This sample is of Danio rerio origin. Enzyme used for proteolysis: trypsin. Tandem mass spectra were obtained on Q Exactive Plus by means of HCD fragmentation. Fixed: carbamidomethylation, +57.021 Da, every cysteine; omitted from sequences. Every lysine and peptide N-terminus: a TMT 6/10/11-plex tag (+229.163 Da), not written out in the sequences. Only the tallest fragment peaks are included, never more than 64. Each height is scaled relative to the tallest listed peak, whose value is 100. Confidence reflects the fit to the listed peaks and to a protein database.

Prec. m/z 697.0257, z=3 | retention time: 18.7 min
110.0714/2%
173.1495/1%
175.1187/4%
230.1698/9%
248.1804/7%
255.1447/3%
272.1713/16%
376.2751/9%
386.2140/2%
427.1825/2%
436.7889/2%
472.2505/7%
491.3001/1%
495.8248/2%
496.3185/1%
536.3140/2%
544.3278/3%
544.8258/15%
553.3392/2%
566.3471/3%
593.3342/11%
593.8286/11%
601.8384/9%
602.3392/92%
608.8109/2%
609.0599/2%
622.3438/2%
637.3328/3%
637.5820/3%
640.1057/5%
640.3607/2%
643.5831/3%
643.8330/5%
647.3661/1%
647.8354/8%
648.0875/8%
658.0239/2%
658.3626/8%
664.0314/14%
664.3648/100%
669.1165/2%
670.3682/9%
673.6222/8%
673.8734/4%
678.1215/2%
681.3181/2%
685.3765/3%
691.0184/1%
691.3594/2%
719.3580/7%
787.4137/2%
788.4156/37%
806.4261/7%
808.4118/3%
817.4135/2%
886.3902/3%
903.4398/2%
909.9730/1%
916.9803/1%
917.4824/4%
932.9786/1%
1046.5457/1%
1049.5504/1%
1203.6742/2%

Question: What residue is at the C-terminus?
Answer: Lysine, K.

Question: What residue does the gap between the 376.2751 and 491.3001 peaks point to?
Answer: The residue mass of aspartate (D) is 115.0269, which matches the gap of 115.0250.

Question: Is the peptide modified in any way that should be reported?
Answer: Yes, phosphorylation on S8.

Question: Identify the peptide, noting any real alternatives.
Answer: RKETDDPS[+79.9663]MDK 99%

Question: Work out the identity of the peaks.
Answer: {"230.1698": "whole tag", "376.2751": "y1", "436.7889": "b3^2", "491.3001": "y2", "536.3140": "b5-NH3^2", "544.8258": "b5^2", "593.3342": "b6-H2O^2", "593.8286": "b6-NH3^2", "602.3392": "b6^2", "622.3438": "y3", "664.3648": "precursor-H3PO4^3", "685.3765": "b8-H3PO4^2", "691.0184": "precursor-H2O^3", "691.3594": "precursor-H2O^3 isotope", "788.4156": "y5-H3PO4", "808.4118": "b10-H3PO4^2", "886.3902": "y5", "903.4398": "y6-H3PO4", "1203.6742": "b6"}

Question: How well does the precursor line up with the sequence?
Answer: The calculated m/z equals 697.0250; accordingly, the error equals +1.0 ppm.

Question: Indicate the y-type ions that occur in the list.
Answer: y1, y2, y3 and y5.